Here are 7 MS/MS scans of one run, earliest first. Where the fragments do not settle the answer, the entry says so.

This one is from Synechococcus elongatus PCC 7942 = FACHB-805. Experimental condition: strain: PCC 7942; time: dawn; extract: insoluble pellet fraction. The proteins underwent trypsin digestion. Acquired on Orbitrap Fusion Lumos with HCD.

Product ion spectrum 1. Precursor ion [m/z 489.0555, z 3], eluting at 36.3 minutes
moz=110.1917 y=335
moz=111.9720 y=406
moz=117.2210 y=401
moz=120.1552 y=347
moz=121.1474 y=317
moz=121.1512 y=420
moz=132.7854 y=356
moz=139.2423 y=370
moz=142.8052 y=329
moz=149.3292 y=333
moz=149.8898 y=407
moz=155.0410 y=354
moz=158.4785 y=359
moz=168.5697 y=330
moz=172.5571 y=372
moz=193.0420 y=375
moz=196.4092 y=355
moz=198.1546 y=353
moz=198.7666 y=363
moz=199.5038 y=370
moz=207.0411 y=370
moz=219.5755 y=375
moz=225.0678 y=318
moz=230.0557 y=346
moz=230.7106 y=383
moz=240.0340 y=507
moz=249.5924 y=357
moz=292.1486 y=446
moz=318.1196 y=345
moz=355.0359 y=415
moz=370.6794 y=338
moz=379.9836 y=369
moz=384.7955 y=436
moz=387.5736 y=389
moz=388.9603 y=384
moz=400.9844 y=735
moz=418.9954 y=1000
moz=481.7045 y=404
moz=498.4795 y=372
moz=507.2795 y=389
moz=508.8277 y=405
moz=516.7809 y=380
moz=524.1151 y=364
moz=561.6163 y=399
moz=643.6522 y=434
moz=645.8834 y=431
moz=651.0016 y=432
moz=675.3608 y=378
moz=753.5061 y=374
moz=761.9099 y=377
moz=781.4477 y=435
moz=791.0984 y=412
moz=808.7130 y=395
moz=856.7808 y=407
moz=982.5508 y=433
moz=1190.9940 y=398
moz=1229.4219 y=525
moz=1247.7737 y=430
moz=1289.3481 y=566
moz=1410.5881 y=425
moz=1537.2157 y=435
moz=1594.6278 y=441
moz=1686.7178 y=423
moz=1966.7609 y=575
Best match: unknown

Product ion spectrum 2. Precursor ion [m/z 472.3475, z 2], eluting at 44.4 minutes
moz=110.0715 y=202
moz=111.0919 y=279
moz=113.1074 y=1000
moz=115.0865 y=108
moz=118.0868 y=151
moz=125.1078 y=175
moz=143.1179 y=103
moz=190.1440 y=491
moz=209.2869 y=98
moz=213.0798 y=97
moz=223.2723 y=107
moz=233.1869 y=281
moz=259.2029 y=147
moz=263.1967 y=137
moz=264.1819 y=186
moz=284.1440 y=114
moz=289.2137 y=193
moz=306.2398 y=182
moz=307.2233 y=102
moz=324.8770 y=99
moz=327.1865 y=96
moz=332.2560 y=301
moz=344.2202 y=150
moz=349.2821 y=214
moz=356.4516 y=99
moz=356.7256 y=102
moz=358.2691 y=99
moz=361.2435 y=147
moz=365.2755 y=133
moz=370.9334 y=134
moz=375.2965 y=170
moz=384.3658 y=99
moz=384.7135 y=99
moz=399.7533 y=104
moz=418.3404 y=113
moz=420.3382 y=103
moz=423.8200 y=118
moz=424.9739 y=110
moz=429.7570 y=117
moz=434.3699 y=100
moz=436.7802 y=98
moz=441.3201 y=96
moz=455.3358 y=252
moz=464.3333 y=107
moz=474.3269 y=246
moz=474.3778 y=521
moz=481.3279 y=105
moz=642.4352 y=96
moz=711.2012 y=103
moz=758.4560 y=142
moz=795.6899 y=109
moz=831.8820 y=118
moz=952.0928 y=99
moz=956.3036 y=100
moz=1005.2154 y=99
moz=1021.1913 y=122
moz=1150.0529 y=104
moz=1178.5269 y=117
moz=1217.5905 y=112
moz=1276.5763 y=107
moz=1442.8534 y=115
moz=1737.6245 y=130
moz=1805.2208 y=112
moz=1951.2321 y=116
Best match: no reliable match

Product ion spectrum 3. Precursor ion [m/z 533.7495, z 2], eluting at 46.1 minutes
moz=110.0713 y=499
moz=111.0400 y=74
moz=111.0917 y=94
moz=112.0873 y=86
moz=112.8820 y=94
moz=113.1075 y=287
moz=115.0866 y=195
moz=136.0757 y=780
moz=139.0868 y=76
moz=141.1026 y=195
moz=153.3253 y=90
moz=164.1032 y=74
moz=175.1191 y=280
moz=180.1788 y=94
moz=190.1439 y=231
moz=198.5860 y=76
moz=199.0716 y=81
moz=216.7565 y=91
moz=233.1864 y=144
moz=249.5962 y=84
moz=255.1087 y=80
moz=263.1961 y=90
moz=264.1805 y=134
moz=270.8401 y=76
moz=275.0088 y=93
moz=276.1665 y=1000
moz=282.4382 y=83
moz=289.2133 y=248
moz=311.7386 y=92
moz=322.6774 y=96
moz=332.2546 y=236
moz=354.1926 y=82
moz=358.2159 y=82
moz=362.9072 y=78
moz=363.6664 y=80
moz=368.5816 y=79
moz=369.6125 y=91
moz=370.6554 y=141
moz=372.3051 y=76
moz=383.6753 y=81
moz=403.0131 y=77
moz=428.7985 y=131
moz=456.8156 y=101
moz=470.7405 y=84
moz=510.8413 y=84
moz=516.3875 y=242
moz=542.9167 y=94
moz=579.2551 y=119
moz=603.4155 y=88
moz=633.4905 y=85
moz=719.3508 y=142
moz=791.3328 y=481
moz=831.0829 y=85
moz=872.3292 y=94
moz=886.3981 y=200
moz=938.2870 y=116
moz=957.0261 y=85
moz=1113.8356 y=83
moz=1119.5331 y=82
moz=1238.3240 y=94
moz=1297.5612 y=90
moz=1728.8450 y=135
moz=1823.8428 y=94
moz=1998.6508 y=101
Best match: no confident match

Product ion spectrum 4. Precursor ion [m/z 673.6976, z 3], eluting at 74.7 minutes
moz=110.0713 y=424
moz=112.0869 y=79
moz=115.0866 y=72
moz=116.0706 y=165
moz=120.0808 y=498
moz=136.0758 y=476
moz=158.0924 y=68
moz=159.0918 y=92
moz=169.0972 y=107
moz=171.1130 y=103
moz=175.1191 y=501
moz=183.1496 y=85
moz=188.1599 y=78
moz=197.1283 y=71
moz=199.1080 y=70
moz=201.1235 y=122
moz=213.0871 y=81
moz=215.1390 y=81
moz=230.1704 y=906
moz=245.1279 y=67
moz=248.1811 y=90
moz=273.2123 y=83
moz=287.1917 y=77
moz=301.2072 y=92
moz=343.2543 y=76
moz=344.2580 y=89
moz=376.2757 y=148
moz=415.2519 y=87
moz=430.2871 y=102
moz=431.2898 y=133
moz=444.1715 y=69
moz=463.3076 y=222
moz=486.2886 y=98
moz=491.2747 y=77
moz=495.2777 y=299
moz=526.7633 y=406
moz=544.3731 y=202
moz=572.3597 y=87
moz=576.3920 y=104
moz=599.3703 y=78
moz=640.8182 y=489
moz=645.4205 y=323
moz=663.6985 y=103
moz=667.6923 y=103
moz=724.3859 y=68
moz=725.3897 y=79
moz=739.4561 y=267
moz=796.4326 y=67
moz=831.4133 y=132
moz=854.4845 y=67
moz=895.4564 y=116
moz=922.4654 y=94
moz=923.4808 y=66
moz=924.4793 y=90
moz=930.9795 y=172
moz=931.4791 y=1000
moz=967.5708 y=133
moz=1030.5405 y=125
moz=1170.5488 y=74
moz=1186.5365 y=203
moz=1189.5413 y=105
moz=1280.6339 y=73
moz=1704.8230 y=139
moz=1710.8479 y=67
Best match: no confident match

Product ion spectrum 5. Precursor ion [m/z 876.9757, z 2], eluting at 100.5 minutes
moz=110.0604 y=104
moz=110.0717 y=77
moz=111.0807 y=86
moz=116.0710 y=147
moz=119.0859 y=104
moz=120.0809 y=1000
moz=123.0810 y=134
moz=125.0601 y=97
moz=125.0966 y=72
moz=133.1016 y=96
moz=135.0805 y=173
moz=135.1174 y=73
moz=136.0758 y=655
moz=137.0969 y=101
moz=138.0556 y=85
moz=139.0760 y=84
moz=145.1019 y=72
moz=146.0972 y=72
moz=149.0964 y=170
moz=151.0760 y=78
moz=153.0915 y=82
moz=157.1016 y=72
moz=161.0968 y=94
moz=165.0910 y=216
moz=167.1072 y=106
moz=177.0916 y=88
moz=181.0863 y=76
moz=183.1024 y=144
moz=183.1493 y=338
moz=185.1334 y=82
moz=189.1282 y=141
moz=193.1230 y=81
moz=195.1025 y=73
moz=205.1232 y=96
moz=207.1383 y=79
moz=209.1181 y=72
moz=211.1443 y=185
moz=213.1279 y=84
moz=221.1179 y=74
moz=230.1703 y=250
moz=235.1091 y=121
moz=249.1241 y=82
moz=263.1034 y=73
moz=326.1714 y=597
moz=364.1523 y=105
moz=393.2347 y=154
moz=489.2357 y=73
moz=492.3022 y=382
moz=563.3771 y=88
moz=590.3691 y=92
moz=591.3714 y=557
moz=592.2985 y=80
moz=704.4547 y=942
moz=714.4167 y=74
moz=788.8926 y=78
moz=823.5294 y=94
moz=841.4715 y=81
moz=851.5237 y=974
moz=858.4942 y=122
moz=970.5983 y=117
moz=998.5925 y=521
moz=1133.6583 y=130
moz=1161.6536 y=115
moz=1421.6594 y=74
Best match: no confident match

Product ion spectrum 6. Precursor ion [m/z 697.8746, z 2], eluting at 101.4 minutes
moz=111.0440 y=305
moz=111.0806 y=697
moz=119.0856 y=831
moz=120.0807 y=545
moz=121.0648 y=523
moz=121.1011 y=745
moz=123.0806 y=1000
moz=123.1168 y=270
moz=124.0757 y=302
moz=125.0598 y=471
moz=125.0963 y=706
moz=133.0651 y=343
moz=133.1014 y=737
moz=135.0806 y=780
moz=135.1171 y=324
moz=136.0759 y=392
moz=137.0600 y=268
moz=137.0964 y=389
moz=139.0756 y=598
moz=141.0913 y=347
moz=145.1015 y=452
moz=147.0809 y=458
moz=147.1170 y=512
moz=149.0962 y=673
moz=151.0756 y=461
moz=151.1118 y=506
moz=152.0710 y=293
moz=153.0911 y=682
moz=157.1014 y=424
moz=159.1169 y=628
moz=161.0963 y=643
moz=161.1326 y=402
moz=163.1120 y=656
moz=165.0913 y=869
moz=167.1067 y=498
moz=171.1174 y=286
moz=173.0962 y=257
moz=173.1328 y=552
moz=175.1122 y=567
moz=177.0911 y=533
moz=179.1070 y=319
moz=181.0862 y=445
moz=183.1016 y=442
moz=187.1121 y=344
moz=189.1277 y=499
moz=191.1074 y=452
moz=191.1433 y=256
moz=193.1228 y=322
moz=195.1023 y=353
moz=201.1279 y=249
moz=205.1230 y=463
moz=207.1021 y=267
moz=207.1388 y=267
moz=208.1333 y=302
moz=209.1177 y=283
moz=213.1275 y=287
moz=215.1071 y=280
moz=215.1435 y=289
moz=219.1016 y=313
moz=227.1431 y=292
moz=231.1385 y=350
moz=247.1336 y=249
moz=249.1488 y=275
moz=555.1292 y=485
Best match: unidentified

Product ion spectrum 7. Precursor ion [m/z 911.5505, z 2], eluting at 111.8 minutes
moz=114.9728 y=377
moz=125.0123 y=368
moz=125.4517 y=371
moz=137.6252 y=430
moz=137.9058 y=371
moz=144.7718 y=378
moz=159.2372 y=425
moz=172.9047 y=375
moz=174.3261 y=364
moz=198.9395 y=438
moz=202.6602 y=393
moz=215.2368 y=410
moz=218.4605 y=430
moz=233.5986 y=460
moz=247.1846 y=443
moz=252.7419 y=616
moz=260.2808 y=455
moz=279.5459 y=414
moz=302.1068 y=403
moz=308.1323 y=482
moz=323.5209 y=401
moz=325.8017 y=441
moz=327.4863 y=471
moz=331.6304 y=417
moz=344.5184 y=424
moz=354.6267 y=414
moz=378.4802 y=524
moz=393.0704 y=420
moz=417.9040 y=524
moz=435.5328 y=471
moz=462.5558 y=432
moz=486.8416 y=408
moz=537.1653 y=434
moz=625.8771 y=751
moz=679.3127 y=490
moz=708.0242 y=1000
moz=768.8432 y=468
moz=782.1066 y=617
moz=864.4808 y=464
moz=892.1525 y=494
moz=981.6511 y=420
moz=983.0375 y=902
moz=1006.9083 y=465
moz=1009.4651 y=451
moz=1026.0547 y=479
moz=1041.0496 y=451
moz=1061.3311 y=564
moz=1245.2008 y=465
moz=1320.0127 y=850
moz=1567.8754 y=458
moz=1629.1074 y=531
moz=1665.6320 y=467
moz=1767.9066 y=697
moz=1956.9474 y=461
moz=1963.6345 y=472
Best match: unknown